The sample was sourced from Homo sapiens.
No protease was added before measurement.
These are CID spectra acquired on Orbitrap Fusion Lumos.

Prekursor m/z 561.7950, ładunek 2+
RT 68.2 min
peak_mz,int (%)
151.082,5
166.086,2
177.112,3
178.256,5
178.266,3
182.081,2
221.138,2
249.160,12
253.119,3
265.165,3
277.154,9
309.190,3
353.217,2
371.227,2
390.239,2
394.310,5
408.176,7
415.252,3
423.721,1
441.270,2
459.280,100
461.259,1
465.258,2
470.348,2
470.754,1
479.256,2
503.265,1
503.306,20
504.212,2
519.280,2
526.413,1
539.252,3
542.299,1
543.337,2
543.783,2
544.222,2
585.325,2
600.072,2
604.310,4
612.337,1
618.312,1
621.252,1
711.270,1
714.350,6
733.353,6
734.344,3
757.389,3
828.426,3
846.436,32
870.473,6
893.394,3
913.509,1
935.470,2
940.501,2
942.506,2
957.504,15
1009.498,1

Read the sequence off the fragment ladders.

The precursor at m/z 561.7950, charge 2+, has a neutral mass of 1121.575 Da.

Starting from water plus a proton (19.018), the y series reads from the C-terminus:
y1 166.086: +147.068 = F
y2 253.119: +87.033 = S
y4 503.265: +250.146 = a gap that could be H + L/I
y5 604.310: +101.045 = T
y6 733.353: +129.043 = E
y7 846.436: +113.083 = L/I
y8 1009.498: +163.062 = Y
From: last y ion; to: whole peptide (MH+); difference: 113.08 = L/I

The b series goes from the N-terminus, and its starting value is a proton (1.007):
b2 277.154: +276.147 = a gap that could be L/I + Y
b3 390.239: +113.085 = L/I
b4 519.280: +129.041 = E
b6 757.389: +238.109 = a gap that could be H + T
b7 870.473: +113.084 = L/I
b8 957.504: +87.031 = S
Final b -> MH+ less water: 147.07 = F

From b 757.389, y 503.265 and the neutral mass: 137.06 = H

LYLETHLSF is the matched peptide, and its calculated mass is 1121.576 Da. Telling L from I takes more than these masses.

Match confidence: 99%
Ions assigned: y1 at 166.086, a2 at 249.160, y2 at 253.119, b2 at 277.154, b3 at 390.239, y7++ at 423.721, b8++ at 479.256, y4 at 503.265, b4 at 519.280, y5 at 604.310, y6 at 733.353, b6 at 757.389, y7-H2O at 828.426, y7 at 846.436, b7 at 870.473, b8 at 957.504, y8 at 1009.498